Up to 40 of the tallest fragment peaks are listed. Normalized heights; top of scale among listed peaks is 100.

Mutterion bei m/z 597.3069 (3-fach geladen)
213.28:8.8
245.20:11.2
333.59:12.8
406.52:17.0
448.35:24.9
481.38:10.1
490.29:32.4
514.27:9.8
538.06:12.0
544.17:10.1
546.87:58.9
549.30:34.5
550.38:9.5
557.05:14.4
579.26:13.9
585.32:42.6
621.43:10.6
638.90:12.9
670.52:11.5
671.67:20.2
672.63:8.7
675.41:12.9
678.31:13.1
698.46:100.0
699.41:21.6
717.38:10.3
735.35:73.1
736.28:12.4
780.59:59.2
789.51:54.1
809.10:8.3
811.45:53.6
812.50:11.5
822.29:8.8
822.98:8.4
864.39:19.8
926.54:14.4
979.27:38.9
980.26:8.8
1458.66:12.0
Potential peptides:
* VLGIMALIDEGETDWK 99%
PTMs: none; Molecular formula: C80H128N18O26S; Monoisotopic mass: 1788.8968 Da; Precursor mass error: +1.2 ppm; Matched intensity: 88%; Bond coverage: 11 of 15; Order taken from the database: V1-L2, G3-M5, D14-W15
Peak annotations:
213.28	b2
406.52	b8++
448.35	y3
481.38	y8-H2O++
490.29	y8++
514.27	b5
546.87	y9++
549.30	y4
550.38	y4 13C
557.05	b11++
585.32	b6
621.43	b12++
638.90	y11++
670.52	a7
671.67	b13++
678.31	y5
698.46	b7
699.41	b7 13C
717.38	y6-H2O
735.35	y6
736.28	y6 13C
780.59	y14-H2O++
789.51	y14++
811.45	b8
812.50	b8 13C
822.29	b15++
864.39	y7
926.54	b9
979.27	y8
980.26	y8 13C

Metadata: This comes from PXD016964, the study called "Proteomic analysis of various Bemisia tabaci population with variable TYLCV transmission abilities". Biological source: Bemisia tabaci. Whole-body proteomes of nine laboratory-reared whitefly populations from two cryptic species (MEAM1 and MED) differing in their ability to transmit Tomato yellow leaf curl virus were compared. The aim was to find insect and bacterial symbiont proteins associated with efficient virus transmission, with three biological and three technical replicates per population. The sample: material: whole adult insects; medium: cotton seedlings. enzyme=trypsin. Instrument of acquisition: LTQ Orbitrap Velos. Fragments were measured at unit resolution, so match them within 0.5 m/z.